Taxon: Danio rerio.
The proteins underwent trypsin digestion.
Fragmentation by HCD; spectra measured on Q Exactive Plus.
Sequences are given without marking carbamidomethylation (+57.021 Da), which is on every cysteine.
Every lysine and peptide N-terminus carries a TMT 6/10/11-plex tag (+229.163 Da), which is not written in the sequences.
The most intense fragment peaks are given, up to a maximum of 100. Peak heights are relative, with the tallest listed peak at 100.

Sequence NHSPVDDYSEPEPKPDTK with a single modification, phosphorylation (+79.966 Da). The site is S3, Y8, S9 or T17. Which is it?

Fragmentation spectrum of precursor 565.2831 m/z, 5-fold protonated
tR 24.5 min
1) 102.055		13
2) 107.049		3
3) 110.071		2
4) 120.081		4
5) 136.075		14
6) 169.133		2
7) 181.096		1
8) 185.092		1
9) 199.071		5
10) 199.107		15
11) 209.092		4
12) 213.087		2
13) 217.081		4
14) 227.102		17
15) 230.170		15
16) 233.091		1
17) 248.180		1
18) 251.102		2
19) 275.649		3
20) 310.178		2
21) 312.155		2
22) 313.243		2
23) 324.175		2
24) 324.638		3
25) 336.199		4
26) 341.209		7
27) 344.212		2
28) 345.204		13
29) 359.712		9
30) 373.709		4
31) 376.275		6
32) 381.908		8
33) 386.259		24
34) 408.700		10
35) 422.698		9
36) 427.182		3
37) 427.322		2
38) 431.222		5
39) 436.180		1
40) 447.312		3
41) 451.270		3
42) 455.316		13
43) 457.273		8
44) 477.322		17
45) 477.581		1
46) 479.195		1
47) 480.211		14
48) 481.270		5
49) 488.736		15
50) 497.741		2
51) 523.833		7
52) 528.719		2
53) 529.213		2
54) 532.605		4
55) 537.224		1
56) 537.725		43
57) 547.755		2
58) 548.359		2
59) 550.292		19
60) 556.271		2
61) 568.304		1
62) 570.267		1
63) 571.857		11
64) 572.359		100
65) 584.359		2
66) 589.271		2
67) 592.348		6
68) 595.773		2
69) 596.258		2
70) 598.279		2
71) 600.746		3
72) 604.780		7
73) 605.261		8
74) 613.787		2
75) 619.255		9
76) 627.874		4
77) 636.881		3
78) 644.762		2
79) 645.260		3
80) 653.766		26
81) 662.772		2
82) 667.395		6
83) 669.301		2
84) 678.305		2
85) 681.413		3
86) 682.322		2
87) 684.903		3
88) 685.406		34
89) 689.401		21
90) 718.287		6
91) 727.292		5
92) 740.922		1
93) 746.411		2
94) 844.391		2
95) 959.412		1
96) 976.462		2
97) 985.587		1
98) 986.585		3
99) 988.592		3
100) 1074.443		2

The assignment to S3 agrees with b5++ at 422.698, b6++ at 480.211 and b7++ at 537.725, while the assignment to Y8 does not. Ion(s) b6++ at 480.211, b7++ at 537.725 and b8++ at 619.255: match for S3, no match for S9. The signal assigned to b7++ at 537.725, y6++ at 572.359 and y8++ at 685.406 is compatible with S3 and not with T17. The site turns out to be S3: NHS[Phospho]PVDDYSEPEPKPDTK.

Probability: 99%
Labelled peaks: 102.055 immonium E | 110.071 immonium H | 136.075 immonium Y | 185.092 int(PD-CO) | 199.071 int(SE-H2O) | 199.107 int(EP-CO) | 209.092 int(EP-H2O) | 213.087 int(PD) | 217.081 int(SE) | 227.102 int(EP) | 230.170 cleaved tag | 233.091 int(YS-H2O) | 251.102 int(YS) | 275.649 b3-H3PO4++ | 312.155 int(PVD) | 324.175 b4-H3PO4++ | 324.638 b3++ | 336.199 y4-H2O++ | 344.212 b1+ | 345.204 y4++ | 373.709 b5-H3PO4++ | 376.275 y1+ | 381.908 y6+++ | 422.698 b5++ | 427.182 int(PVDD) | 427.322 int(PK-CO) | 431.222 b6-H3PO4++ | 455.316 int(PK) | 457.273 y8+++ | 477.322 y2+ | 480.211 b6++ | 481.270 b2+ | 488.736 b7-H3PO4++ | 523.833 y5++ | 528.719 b7-H2O++ | 529.213 b7-NH3++ | 537.725 b7++ | 550.292 b3-H3PO4+ | 570.267 b8-H3PO4++ | 572.359 y6++ | 584.359 int(EPK) | 592.348 y3+ | 613.787 b9-H3PO4++ | 619.255 b8++ | 627.874 y7-H2O++ | 636.881 y7++ | 653.766 b9-H2O++ | 662.772 b9++ | 667.395 int(PKPD) | 678.305 b10-H3PO4++ | 681.413 int(PEPK) | 685.406 y8++ | 689.401 y4+ | 718.287 b10-H2O++ | 727.292 b10++ | 740.922 y9-H2O++ | 746.411 b5-H3PO4+ | 844.391 b5+ | 959.412 b6+ | 976.462 b7-H3PO4+ | 1074.443 b7+